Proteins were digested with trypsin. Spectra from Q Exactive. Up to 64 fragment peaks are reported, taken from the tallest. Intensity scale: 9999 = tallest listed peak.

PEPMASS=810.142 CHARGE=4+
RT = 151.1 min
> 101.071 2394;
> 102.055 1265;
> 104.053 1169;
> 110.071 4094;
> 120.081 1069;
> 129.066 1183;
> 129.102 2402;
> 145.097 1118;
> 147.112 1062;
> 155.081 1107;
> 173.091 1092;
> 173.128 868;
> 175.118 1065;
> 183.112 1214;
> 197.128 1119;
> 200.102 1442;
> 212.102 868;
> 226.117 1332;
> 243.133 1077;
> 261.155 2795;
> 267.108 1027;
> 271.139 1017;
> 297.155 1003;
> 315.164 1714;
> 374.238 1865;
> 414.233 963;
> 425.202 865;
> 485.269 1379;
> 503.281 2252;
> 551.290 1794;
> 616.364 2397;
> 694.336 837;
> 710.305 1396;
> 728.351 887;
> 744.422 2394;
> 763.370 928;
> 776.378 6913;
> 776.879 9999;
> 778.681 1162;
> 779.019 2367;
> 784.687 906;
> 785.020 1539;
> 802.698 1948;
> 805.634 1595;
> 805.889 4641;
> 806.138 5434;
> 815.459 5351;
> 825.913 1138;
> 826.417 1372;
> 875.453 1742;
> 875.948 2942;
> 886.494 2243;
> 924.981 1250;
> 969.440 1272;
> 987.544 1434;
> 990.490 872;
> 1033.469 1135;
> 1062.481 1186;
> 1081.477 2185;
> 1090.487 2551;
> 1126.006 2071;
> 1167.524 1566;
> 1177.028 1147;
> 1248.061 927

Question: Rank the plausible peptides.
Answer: SDIQHELEELN[Deamidated]DRLDEQGGATAAQIEINK
Match probability: 0.85
Other candidates: none

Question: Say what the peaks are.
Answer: 806.138 -> p-NH3 4+ iso1, 815.459 -> y7, 805.889 -> p-NH3 4+, 110.071 -> imm(H), 261.155 -> y2, 1090.487 -> b19 2+, 129.102 -> y1-H2O, 616.364 -> y5, 101.071 -> imm(Q), 744.422 -> y6, 503.281 -> y4, 886.494 -> y8, 1081.477 -> b9, 1126.006 -> b20 2+, 374.238 -> y3, 315.164 -> int ATAA, 805.634 -> p-H2O 4+, 1167.524 -> b21-H2O 2+, 785.020 -> b21 3+ iso1, 987.544 -> y9, 710.305 -> b6, 485.269 -> y4-H2O, 969.440 -> b16 2+, 102.055 -> imm(E), 1033.469 -> b17 2+, 147.112 -> y1, 271.139 -> int AAQ, 784.687 -> b21 3+